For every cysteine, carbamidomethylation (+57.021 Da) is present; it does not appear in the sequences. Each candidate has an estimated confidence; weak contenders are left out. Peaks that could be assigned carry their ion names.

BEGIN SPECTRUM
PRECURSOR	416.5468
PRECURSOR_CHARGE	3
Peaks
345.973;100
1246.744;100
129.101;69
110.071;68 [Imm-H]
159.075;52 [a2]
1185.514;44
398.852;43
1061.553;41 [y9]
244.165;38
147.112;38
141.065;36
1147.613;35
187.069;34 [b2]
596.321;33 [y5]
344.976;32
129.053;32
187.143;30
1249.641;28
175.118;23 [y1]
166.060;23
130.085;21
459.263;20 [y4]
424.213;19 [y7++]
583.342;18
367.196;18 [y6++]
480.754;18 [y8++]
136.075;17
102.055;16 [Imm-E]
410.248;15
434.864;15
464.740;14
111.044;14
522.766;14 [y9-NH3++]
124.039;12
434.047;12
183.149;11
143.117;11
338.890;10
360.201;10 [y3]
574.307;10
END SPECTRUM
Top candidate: GETLNHHVNAR
Assignment confidence: secure
Mods: none | Elemental formula: C51H82N20O17 | Monoisotopic mass: 1246.6167 Da | Precursor mass error: +1.5 ppm | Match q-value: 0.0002 | Protein: Retinol dehydrogenase 13 (RDH13, Q8NBN7) | Residues: 84-94 | Species: Homo sapiens | Observed mass: 1246.619 Da

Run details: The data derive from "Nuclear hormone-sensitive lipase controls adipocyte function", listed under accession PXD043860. The origin of the sample is Homo sapiens. The protease used was trypsin. Spectra from Q Exactive. The software merged each recognised isotope cluster into one peak at charge 1.